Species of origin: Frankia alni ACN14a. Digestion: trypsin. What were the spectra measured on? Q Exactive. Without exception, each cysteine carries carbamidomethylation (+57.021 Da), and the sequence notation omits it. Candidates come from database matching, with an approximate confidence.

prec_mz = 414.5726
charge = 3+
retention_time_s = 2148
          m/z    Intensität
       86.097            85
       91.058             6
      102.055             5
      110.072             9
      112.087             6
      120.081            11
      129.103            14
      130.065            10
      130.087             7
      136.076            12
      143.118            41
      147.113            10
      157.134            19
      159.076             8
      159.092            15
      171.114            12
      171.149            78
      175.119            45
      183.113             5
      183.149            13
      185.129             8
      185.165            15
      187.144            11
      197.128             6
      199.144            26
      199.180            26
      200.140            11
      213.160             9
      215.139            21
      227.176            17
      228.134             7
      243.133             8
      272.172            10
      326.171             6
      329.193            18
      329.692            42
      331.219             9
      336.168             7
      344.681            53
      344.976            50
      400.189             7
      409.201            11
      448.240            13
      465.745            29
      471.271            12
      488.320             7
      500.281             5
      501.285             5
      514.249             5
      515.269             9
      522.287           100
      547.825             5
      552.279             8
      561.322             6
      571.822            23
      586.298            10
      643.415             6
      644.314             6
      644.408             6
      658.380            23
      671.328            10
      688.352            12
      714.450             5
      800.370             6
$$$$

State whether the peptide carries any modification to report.
No modifications to list.

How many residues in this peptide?
The peptide has 10 residues.

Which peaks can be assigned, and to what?
175.12 -> y_1+ +R, 331.22 -> y_2+ +R, 688.35 -> y_5+ +PME, 344.68 -> y_5++, 409.20 -> y_6++ +E, 465.75 -> y_7++ +L, 522.29 -> y_8++ +L, 571.82 -> y_9++ +V, 199.14 -> b_2+ +VV, 671.33 -> y_5-NH3+, 336.17 -> y_5-NH3++, 800.37 -> y_6-NH3+, 171.15 -> a_2+, 185.17 -> int. VL-CO, 199.18 -> int. LL-CO, 213.16 -> int. VL, 215.14 -> int. LE-CO, 227.18 -> int. LL, 243.13 -> int. LE, 86.10 -> Imm-L/I, 102.06 -> Imm-E, 112.09 -> Imm-R-NH3

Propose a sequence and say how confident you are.
1) VVLLEPMERR | secure, 99%

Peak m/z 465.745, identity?
The m/z 465.745 peak is y_7++, meaning the last 7 residues (LEPMERR), charge 2+.

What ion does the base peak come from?
The signal at m/z 522.287 is annotated y_8++: the last 8 residues (LLEPMERR), charge 2+.